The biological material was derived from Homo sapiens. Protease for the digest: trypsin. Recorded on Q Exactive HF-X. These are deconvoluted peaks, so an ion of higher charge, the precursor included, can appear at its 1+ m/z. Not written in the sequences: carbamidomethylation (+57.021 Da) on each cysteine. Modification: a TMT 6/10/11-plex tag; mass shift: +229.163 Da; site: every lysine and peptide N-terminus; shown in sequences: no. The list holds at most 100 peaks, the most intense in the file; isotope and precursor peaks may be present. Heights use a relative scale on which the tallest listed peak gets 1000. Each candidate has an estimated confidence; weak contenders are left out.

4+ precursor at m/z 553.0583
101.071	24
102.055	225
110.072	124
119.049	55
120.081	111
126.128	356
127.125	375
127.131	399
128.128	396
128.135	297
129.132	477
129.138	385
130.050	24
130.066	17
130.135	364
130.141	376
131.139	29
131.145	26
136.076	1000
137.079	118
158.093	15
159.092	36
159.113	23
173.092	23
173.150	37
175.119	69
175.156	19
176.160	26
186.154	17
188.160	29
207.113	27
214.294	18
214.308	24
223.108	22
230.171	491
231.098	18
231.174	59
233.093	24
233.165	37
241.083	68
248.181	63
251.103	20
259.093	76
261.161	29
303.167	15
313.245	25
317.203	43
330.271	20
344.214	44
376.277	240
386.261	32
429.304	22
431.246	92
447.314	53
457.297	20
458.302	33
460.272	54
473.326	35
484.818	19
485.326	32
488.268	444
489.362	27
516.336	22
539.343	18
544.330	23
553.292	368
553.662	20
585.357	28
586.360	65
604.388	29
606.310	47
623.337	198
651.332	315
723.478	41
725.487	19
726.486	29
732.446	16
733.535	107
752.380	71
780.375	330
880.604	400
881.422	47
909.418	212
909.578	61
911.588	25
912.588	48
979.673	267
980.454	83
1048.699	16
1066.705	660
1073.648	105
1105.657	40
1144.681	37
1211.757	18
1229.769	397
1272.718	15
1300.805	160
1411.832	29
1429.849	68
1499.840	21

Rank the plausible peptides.
SNGYEEAYSVFKK
Estimated probability: 99%

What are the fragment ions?
376.28 y1, 733.54 y2, 880.60 y3, 979.67 y4, 1066.71 y5, 1229.77 y6, 1300.81 y7, 1429.85 y8, 317.20 b1, 431.25 b2, 488.27 b3, 651.33 b4, 780.38 b5, 909.42 b6, 980.45 b7, 1048.70 y5-H2O, 1211.76 y6-H2O, 1411.83 y8-H2O, 460.27 a3, 623.34 a4, 752.38 a5, 881.42 a6, 223.11 internal YS-CO, 231.10 internal EE-CO, 233.09 internal YS-H2O, 241.08 internal EE-H2O, 251.10 internal YS, 259.09 internal EE, 102.06 imm E, 120.08 imm F, 136.08 imm Y, 230.17 whole tag, 126.13 reporter ion, 127.13 reporter ion, 127.13 reporter ion, 128.13 reporter ion, 128.14 reporter ion, 129.13 reporter ion, 129.14 reporter ion, 130.14 reporter ion, 130.14 reporter ion, 131.14 reporter ion, 131.15 reporter ion, 137.08 imm Y+i, 231.17 whole tag+i

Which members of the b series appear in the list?
b1, b2, b3, b4, b5, b6 and b7.